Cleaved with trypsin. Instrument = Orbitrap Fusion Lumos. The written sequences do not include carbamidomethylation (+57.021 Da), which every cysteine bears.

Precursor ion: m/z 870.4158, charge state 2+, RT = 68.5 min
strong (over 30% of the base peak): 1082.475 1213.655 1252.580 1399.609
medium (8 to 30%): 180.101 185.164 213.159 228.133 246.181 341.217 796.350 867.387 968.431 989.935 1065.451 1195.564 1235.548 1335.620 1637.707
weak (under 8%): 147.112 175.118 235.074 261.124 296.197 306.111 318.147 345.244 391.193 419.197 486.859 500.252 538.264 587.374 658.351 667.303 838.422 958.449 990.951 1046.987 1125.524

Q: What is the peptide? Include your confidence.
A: LNIM[+15.9949]GINTAEEFSER
Match probability: 99%

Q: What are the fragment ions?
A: 175.12 -> y1, 228.13 -> b2, 261.12 -> internal IM[+15.9949], 318.15 -> internal IM[+15.9949]G, 341.22 -> b3, 391.19 -> y3, 538.26 -> y4, 658.35 -> b6, 667.30 -> y5, 796.35 -> y6, 838.42 -> parent-CH4SO++, 867.39 -> y7, 968.43 -> y8, 1065.45 -> y9-NH3, 1082.48 -> y9, 1195.56 -> y10, 1235.55 -> y11-NH3, 1252.58 -> y11, 1335.62 -> y12-CH4SO, 1399.61 -> y12

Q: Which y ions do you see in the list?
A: y1, y3, y4, y5, y6, y7, y8, y9, y10, y11 and y12.

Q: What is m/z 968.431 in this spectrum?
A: It is y8 at m/z 968.431: the last 8 residues (TAEEFSER), charge 1+.

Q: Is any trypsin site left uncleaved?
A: No.